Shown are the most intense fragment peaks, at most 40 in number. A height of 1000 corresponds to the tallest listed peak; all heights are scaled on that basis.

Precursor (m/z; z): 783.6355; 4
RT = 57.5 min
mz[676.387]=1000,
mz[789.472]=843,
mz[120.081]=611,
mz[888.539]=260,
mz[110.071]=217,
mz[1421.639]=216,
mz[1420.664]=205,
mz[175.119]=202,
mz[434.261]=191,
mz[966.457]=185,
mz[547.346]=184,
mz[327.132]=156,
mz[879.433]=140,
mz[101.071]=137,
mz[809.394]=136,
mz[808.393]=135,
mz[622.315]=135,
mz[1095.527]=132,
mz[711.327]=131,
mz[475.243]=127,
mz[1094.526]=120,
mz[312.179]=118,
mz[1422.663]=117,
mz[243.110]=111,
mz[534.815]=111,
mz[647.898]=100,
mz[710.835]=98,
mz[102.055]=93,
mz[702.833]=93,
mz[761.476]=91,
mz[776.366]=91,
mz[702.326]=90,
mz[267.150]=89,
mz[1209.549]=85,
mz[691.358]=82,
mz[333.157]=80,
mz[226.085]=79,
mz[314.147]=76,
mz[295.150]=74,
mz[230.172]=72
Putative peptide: [+304.2071]-ELELVQNAFFTDPNDQSAWFYHR
Estimated probability: 99%
Next best: n/a
Formula: C138[13C]7H204N34[15N]2O42 | Theoretical neutral mass: 3130.5109 Da | Share of listed intensity explained: 82% | Cleavages seen: 15 of 22 | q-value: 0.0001 | Protein's organism: Mus musculus | Neutral mass: 3130.513 Da | Residues whose order the peaks leave open: Q6-D12, P13-N14
Fragment ions:
676.387,b_3
789.472,b_4
120.081,Imm-F
888.539,b_5
110.071,Imm-H
1420.664,y_11
175.119,y_1
434.261,b_1
966.457,y_7
547.346,b_2
327.132,int. DPN
879.433,y_6
101.071,Imm-Q
809.394,y_5 13C
808.393,y_5
622.315,y_4
1095.527,y_8 13C
475.243,y_3
1094.526,y_8
312.179,y_2
243.110,int. QN
710.835,y_11^2
102.055,Imm-E
761.476,a_4
1209.549,y_9
333.157,int. NAF
314.147,int. QNA
295.150,y_2-NH3

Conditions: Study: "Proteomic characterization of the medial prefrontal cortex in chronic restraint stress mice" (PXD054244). Sampled organism(s): Mus musculus. Sample conditions: material: medial prefrontal cortex. Digest: trypsin. The mass spectrometer was Orbitrap Fusion Lumos.